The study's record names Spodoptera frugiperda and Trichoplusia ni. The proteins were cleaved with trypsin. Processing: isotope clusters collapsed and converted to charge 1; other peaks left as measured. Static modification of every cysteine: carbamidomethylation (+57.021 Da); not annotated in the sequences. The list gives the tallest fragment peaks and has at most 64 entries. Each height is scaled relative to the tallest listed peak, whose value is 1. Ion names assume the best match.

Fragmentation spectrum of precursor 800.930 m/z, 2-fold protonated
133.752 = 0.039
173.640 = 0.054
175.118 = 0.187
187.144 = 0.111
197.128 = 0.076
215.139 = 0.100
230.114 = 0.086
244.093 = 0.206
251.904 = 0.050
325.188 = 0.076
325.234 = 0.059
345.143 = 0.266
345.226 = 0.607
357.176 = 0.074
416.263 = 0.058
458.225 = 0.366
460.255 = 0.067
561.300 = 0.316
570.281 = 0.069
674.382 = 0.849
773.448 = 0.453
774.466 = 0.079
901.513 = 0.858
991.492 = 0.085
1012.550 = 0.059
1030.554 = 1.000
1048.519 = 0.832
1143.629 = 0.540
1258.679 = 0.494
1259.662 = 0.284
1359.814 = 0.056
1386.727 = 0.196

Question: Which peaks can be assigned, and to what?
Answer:
175.118	y1
345.226	y3
460.255	y4
561.300	y5
674.382	y6
773.448	y7
901.513	y8
1030.554	y9
1143.629	y10
1258.679	y11
1386.727	y12
215.139	b2
458.225	b4
1012.550	y9-H2O
197.128	b2-H2O
325.188	b3-H2O
187.144	a2
230.114	TQ internal
244.093	QD internal
345.143	TQD internal
357.176	QDL internal

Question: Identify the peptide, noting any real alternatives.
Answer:
  ITQDLEQVITDGLR (99%)

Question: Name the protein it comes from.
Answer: La-related protein 1 isoform X1 (LOC118281112, A0A9R0E1W7, Spodoptera frugiperda), residues 898 to 911; number of other genes with the same peptide: 2.

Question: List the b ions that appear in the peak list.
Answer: b2 and b4.